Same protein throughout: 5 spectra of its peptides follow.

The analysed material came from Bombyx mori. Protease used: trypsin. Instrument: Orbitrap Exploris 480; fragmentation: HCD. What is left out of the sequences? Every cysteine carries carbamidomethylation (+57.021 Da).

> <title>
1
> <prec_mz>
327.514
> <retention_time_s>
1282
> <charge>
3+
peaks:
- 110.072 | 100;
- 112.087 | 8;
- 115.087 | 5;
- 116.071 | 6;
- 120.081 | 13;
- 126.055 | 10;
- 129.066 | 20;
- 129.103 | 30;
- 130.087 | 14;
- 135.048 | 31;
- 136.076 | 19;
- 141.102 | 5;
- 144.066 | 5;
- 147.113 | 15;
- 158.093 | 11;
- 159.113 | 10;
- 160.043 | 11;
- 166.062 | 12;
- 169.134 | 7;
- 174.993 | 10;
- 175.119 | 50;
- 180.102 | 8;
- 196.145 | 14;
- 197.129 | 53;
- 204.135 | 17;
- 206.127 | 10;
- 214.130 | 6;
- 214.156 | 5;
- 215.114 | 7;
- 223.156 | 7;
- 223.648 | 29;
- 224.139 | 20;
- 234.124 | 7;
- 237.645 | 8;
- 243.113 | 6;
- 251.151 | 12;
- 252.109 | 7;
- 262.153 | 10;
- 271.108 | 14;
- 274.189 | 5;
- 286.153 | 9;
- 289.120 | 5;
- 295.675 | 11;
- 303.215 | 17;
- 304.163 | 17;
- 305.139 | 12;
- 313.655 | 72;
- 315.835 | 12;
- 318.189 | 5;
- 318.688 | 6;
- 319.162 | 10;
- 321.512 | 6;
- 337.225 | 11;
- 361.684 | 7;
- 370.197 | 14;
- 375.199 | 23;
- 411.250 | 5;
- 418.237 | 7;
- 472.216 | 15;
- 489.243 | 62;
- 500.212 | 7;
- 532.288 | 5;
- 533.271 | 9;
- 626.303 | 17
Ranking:
- QIIHNAER 0.99
What each peak is: 175.119 [y1], 304.163 [y2], 375.199 [y3], 489.243 [y4], 626.303 [y5], 313.655 [y5²⁺], 370.197 [y6²⁺], 158.093 [y1-NH3], 286.153 [y2-H2O], 472.216 [y4-NH3], 305.139 [y5-NH3²⁺], 361.684 [y6-NH3²⁺], 224.139 [b2-H2O], 337.225 [b3-H2O], 237.645 [b4-H2O²⁺], 214.156 [a2], 321.512 [precursor-H2O³⁺], 223.156 [internal IH-CO], 251.151 [internal IH], 252.109 [internal HN], 110.072 [immonium H], 112.087 [immonium R-NH3]

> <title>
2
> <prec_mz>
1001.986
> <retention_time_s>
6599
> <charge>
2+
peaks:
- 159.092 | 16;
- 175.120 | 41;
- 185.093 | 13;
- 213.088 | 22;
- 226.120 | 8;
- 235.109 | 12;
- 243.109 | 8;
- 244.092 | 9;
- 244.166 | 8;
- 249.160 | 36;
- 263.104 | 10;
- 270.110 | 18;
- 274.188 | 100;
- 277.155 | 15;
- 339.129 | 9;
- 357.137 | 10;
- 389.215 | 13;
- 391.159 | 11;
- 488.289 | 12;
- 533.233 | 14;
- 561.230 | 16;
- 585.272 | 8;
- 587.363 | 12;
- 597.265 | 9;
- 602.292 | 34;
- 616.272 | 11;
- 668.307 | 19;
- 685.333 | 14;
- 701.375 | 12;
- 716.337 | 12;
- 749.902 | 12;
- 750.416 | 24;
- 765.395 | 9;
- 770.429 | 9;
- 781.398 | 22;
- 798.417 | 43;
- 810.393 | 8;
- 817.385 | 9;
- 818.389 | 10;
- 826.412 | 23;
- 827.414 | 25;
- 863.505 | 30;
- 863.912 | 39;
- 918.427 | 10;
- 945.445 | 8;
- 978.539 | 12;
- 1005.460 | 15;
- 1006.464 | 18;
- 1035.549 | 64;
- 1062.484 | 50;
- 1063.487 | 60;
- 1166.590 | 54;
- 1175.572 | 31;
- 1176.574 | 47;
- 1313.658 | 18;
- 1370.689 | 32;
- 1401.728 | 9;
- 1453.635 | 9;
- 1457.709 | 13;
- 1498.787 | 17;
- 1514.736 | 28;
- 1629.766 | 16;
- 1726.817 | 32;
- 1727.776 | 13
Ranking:
- IYPDGSGFMGDLYVVDVR 0.99
What each peak is: 175.120 [y1], 274.188 [y2], 389.215 [y3], 488.289 [y4], 750.416 [y6], 863.505 [y7], 1035.549 [y9], 1166.590 [y10], 1313.658 [y11], 1370.689 [y12], 1457.709 [y13], 1514.736 [y14], 1629.766 [y15], 1726.817 [y16], 863.912 [y16²⁺], 945.445 [y17²⁺], 277.155 [b2], 249.160 [a2], 185.093 [internal PD-CO], 213.088 [internal PD], 270.110 [internal PDG], 561.230 [internal PDGSGF]

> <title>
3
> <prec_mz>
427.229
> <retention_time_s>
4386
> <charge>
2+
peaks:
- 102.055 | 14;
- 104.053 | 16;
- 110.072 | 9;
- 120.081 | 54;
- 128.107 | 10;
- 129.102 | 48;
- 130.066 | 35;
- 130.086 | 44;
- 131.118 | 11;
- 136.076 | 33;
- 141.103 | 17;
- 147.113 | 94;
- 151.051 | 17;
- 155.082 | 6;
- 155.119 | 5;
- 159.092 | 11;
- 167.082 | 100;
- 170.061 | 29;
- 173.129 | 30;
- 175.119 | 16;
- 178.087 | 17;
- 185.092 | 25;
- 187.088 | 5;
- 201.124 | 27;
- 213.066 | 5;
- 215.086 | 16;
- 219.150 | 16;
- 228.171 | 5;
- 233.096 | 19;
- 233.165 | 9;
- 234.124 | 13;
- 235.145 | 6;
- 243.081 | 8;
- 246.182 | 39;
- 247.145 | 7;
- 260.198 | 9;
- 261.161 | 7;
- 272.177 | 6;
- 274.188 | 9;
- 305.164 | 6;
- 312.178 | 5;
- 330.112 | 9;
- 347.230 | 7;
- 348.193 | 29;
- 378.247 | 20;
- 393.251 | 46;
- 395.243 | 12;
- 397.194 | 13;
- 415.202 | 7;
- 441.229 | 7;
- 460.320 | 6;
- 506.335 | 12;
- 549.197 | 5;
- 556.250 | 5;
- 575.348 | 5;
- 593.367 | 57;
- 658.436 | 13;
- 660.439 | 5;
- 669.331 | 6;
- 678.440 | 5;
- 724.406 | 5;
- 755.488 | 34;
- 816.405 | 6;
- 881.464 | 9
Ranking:
- EMSLFVK 0.99
What each peak is: 147.113 [y1], 246.182 [y2], 393.251 [y3], 506.335 [y4], 593.367 [y5], 724.406 [y6], 129.102 [y1-H2O], 130.086 [y1-NH3], 228.171 [y2-H2O], 243.081 [b2-H2O], 330.112 [b3-H2O], 102.055 [a1], 233.096 [a2], 348.193 [internal SLF], 104.053 [immonium M], 120.081 [immonium F]

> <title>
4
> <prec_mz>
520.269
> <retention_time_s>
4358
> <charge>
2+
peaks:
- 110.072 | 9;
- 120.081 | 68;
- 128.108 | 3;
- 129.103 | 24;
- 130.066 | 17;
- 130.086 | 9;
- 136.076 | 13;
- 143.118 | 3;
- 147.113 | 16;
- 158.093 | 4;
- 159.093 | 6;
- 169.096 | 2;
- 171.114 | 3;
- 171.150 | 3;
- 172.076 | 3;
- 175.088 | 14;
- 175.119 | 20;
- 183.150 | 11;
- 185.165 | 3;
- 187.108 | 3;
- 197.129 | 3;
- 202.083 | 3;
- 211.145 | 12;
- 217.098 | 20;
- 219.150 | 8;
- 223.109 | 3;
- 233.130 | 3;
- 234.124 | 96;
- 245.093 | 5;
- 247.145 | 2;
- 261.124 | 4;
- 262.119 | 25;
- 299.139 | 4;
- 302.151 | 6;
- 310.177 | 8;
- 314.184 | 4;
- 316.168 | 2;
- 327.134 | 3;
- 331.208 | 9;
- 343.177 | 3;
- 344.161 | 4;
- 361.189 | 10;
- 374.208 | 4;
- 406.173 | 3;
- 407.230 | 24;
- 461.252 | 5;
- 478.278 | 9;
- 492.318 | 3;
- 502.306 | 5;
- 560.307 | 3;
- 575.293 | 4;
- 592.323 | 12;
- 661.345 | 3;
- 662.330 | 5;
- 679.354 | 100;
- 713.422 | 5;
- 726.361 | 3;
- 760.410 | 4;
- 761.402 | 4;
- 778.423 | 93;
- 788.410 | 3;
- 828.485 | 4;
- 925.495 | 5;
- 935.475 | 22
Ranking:
- NFVSNFGVR 0.99
What each peak is: 175.119 [y1], 331.208 [y3], 478.278 [y4], 592.323 [y5], 679.354 [y6], 778.423 [y7], 925.495 [y8], 262.119 [b2], 361.189 [b3], 158.093 [y1-NH3], 314.184 [y3-NH3], 461.252 [y4-NH3], 575.293 [y5-NH3], 661.345 [y6-H2O], 662.330 [y6-NH3], 760.410 [y7-H2O], 761.402 [y7-NH3], 245.093 [b2-NH3], 343.177 [b3-H2O], 344.161 [b3-NH3], 234.124 [a2], 169.096 [internal VS-H2O], 187.108 [internal VS], 202.083 [internal SN], 219.150 [internal FV-CO], 247.145 [internal FV], 406.173 [internal SNFG], 120.081 [immonium F]

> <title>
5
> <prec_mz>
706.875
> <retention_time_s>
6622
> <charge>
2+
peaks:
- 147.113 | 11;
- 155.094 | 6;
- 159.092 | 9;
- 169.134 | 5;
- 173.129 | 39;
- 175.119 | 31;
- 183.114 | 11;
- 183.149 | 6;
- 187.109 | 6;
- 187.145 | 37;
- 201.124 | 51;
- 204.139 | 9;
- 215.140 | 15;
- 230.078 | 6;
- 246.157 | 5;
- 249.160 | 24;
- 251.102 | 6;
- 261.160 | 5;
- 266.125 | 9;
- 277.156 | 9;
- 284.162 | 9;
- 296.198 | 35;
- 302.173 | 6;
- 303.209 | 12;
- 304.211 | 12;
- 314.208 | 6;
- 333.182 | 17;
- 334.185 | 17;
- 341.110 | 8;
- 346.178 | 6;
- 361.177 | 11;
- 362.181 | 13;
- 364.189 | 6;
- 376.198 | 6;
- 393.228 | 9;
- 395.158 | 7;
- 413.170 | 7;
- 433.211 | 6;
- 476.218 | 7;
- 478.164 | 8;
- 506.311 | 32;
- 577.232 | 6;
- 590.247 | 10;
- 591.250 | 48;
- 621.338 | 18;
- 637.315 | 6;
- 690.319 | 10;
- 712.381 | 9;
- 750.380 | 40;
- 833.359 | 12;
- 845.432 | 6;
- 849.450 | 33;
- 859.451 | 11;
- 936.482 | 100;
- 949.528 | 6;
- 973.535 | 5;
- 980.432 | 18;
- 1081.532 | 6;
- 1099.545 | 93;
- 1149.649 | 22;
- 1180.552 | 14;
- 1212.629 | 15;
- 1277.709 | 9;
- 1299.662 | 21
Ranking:
- ISIYSVEDIFAR 0.99
What each peak is: 175.119 [y1], 246.157 [y2], 393.228 [y3], 506.311 [y4], 621.338 [y5], 750.380 [y6], 849.450 [y7], 936.482 [y8], 1099.545 [y9], 1212.629 [y10], 1299.662 [y11], 201.124 [b2], 314.208 [b3], 376.198 [y3-NH3], 1081.532 [y9-H2O], 183.114 [b2-H2O], 296.198 [b3-H2O], 173.129 [a2], 187.109 [internal SV], 249.160 [internal IY-CO], 251.102 [internal YS], 261.160 [internal IF], 277.156 [internal IY], 346.178 [internal SIY-H2O], 364.189 [internal SIY]

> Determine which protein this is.
CHK kinase-like domain-containing protein (101742632, A0A8R1WI00).

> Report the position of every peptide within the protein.
IYPDGSGFMGDLYVVDVR (32-49), EMSLFVK (58-64), QIIHNAER (65-72), ISIYSVEDIFAR (73-84), NFVSNFGVR (306-314).

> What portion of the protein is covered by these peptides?
54/388 residues (14%).